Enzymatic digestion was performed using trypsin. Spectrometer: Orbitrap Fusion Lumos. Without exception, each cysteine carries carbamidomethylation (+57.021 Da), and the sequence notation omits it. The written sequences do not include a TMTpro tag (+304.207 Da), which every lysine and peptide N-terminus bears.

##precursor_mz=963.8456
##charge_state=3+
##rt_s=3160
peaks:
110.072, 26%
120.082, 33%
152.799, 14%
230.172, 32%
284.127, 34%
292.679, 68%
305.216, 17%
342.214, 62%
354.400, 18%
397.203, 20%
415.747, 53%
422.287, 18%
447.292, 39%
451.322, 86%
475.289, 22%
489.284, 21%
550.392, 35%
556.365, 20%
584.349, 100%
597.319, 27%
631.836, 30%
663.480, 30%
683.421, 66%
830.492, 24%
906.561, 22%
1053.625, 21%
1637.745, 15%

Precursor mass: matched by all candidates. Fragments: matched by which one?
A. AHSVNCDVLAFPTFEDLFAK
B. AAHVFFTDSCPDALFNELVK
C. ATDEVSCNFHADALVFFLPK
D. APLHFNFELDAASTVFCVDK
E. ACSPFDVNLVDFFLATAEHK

B
Compare the matched b and y ions: 1 for A, 14 for B, 1 for C, 1 for D and 1 for E.

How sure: 99%
Fragment ions: 110.072 is immonium H, 120.082 is immonium F, 284.127 is int. PDA, 292.679 is b3++, 305.216 is whole tag, 342.214 is b4++, 415.747 is b5++, 447.292 is b2, 451.322 is y1, 489.284 is b6++, 550.392 is y2, 556.365 is a3, 584.349 is b3, 597.319 is b8++, 631.836 is b9-H2O++, 663.480 is y3, 683.421 is b4, 830.492 is b5, 906.561 is y5, 1053.625 is y6